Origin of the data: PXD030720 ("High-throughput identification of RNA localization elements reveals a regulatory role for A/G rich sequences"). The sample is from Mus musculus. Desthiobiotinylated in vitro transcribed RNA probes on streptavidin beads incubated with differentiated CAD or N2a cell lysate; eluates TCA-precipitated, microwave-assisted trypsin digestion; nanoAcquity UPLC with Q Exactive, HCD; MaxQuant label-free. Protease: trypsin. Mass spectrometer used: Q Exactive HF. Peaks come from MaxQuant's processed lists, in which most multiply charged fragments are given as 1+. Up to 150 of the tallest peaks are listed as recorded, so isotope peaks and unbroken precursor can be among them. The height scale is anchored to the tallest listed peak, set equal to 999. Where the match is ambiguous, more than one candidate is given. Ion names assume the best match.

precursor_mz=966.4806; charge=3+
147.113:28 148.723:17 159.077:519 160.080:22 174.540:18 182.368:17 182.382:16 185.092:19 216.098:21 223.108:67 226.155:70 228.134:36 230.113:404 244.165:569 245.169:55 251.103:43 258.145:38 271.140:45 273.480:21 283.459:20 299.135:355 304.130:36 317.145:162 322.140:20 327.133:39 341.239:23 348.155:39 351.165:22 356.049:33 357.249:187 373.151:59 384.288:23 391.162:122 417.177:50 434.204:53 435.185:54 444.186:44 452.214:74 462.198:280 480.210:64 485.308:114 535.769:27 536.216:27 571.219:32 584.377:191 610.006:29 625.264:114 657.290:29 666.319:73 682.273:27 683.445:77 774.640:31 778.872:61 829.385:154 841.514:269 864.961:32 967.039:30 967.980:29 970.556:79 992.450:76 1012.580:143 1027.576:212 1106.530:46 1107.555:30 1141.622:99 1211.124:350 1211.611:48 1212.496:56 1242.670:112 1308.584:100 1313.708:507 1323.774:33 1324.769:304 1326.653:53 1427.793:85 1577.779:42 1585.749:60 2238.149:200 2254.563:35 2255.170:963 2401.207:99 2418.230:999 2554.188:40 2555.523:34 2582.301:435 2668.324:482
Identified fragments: y(1) +K (147.113); y(2) +P (244.165); y(3) +L (357.249); y(4) +Q (485.308); y(5) +V (584.377); y(6) +V (683.445); y(8) +SA (841.514); y(9) +E (970.556); y(10) +G (1027.576); y(11) +N (1141.622); y(12) +T (1242.670); y(13) +A (1313.708); y(21) (2255.170); y(22) +Y (2418.230); y(24) +SY (2668.324); b(2) +TG (159.077); b(3) +A (230.113); b(4) +S (317.145); b(5) +Y (480.210); b(12) (1308.584); y(2)-H2O (226.155); y(21)-NH3 (2238.149); y(22)-NH3 (2401.207); b(4)-H2O (299.135); b(5)-H2O (462.198); b(6)-H2O (625.264); a(5) (452.214); TN internal (216.098); SY-CO internal (223.108); VQ internal (228.134); SY internal (251.103); SAV internal (258.145); ASY-H2O internal (304.130); ASY internal (322.140); YY internal (327.133); b(2) isotope (160.080); y(2) isotope (245.169)
Leading candidate: TGASYYGEQTLHYIATNGESAVVQLPK
ID confidence: near certain, 99%
Cleavages seen: 18 of 26 | Protein: Eukaryotic translation initiation factor 2A (Eif2a, Q8BJW6) | Position in protein: 246-272 | Taxon: Mus musculus | Residues whose order the peaks leave open: T1-G2, G7-H12, Y13-I14, S20-A21